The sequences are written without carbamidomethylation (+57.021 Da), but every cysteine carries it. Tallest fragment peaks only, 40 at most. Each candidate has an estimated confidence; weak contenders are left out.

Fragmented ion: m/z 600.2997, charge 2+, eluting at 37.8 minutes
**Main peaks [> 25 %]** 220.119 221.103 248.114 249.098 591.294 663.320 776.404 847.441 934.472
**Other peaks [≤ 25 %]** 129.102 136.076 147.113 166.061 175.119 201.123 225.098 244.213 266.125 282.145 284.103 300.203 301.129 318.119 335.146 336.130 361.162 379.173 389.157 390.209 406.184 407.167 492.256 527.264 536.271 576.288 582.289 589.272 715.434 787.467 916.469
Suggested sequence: QHSAISWGTGR
Confidence: 0.99
Alternative assignments: none found
PTMs: none
Molecular formula: C51H78N18O16
Calculated mass: 1198.5843 Da
Backbone bonds with an ion: 8 of 10
Measured neutral mass: 1198.585 Da
Annotated peaks: 934.472 (y9) | 663.320 (y6) | 249.098 (b2-NH3) | 591.294 (parent-H2O^2+) | 847.441 (y8) | 248.114 (b2-H2O) | 776.404 (y7) | 407.167 (b4-NH3) | 336.130 (b3-NH3) | 576.288 (y5) | 266.125 (b2) | 390.209 (y4) | 527.264 (y10-H2O^2+) | 201.123 (internal-IS) | 175.119 (y1) | 536.271 (y10^2+) | 916.469 (y9-H2O) | 335.146 (b3-H2O) | 406.184 (b4-H2O) | 225.098 (internal-HS)

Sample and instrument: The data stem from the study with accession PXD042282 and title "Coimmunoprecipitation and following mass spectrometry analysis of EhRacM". Derived from Entamoeba histolytica HM-1:IMSS. Experimental condition: strain: HM-1:IMSS; material: trophozoites; genotype: empty vector (pEhEx-HA mock); treatment: DSP crosslinking; medium: BIS medium; extract: anti-HA co-immunoprecipitation eluate. enzyme=trypsin. For these measurements the instrument was Orbitrap Fusion Lumos.